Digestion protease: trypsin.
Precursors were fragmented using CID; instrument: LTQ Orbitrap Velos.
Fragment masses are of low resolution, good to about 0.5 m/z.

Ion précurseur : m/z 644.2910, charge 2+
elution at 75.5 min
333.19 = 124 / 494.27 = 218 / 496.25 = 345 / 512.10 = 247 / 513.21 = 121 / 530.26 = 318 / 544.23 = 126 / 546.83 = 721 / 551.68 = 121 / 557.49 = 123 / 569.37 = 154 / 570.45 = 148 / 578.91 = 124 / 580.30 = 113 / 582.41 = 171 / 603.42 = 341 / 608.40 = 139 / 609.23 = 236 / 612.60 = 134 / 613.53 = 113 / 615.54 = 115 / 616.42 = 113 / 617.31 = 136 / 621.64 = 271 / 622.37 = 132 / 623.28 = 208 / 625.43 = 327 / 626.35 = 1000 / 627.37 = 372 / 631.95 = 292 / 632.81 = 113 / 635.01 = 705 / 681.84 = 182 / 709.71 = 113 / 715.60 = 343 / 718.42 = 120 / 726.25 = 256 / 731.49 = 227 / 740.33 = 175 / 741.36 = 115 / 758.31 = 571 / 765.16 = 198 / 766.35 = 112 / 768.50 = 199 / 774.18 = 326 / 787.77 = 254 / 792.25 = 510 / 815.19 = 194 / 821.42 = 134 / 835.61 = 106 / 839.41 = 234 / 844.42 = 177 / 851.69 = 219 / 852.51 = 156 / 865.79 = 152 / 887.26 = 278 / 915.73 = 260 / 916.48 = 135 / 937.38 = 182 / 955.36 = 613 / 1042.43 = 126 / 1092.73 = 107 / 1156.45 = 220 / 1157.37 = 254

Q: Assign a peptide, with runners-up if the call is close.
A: EGETIDFYSNI (confidence 0.99)

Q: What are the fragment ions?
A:
m/z 333.19: y3
m/z 496.25: y4
m/z 530.26: b5
m/z 635.01: precursor-H2O 2+
m/z 740.33: y6-H2O
m/z 758.31: y6
m/z 792.25: b7
m/z 937.38: b8-H2O
m/z 955.36: b8
m/z 1042.43: b9
m/z 1156.45: b10

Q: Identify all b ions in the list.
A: b5, b7, b8, b9 and b10.